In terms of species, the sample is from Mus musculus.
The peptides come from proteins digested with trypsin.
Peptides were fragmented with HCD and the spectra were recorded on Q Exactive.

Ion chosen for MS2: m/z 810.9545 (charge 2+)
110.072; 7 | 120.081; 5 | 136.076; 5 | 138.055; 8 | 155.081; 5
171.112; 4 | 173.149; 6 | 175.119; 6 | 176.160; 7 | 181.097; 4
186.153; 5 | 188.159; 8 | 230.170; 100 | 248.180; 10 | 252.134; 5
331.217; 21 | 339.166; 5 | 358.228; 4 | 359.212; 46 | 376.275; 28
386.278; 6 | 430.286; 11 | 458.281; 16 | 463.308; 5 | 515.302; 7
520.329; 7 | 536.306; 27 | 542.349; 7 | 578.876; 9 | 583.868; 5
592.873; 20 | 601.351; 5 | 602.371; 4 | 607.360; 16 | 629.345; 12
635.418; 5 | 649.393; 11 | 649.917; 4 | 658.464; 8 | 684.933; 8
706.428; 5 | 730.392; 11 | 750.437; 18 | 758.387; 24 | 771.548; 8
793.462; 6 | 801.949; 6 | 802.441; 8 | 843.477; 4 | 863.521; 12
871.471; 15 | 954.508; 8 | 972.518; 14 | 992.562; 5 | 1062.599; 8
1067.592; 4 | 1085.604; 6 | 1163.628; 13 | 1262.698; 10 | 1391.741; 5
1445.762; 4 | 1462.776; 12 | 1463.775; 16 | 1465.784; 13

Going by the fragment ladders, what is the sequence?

The uncharged mass of the precursor at m/z 810.9545 (2+) is 1619.894 Da.

Reading the y ions from the C-terminus, with water plus a proton (19.018) as the start:
y1 376.275: +357.257 = K(+229.16)
y2 536.306: +160.031 = C(+57.02)
y3 649.393: +113.087 = L/I
y4 750.437: +101.044 = T
y5 863.521: +113.084 = L/I
y6 992.562: +129.041 = E
y8 1163.628: +171.066 = a mass that would fit G + N
y9 1262.698: +99.070 = V
Last y -> MH+ (whole peptide): 358.20 = E with the terminal +229.16

b-ion series, N-terminus onward, starting at 1.007 (a proton):
b1 359.212: +358.205 = E with the terminal +229.16
b2 458.281: +99.069 = V
b3 515.302: +57.021 = G
b4 629.345: +114.043 = N
b5 758.387: +129.042 = E
b6 871.471: +113.084 = L/I
b7 972.518: +101.047 = T
b8 1085.604: +113.086 = L/I
The last b ion falls 517.29 short of MH+ minus water, which corresponds to a mass that would fit C(+57.02) + K(+229.16)

(tmt)-EVGNELTLC(cam)K(tmt) is the matched peptide, and its calculated mass is 1619.896 Da. Caveat: nothing in these steps tells L from I.

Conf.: 99%
Assigned peaks:
376.275 y1
536.306 y2
649.393 y3
750.437 y4
863.521 y5
992.562 y6
1163.628 y8
1262.698 y9
359.212 b1
458.281 b2
515.302 b3
629.345 b4
758.387 b5
871.471 b6
972.518 b7
1085.604 b8
954.508 b7-H2O
1067.592 b8-H2O
331.217 a1
430.286 a2
601.351 a4
730.392 a5
843.477 a6
801.949 prec-H2O^2
802.441 prec-NH3^2
230.170 tag ion